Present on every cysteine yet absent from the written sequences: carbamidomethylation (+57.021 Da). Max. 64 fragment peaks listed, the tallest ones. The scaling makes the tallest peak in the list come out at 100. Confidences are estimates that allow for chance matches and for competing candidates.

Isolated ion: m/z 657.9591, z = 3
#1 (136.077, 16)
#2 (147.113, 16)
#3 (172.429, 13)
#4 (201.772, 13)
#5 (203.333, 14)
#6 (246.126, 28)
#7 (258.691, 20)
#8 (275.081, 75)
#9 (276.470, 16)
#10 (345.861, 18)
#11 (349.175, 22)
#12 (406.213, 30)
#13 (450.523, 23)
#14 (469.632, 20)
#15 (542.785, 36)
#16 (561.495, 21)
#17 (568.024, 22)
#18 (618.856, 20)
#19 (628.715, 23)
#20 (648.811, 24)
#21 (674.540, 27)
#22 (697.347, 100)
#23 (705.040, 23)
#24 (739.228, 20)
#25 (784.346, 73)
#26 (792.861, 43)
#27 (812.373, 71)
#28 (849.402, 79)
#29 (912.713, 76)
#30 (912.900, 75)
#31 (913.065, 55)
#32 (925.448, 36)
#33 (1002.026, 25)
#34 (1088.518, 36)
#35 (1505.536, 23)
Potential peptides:
* NCIQCAHYIDGPHCVK (very strong)
Modified residues: only the fixed ones
Monoisotopic mass: 1970.8550 Da
Error: +0.3 ppm
Protein: Epidermal growth factor receptor (EGFR, P00533)
Explained peaks: immonium Y = 136.08; y1 = 147.11; b2 = 275.08; y6++ = 349.18; y3 = 406.21; y11++ = 648.81; y6 = 697.35; y13-NH3++ = 784.35; y13++ = 792.86; y7 = 812.37; y14++ = 849.40; y8 = 925.45; y9 = 1088.52

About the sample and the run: Derived from Homo sapiens. The peptide ions were fragmented by HCD.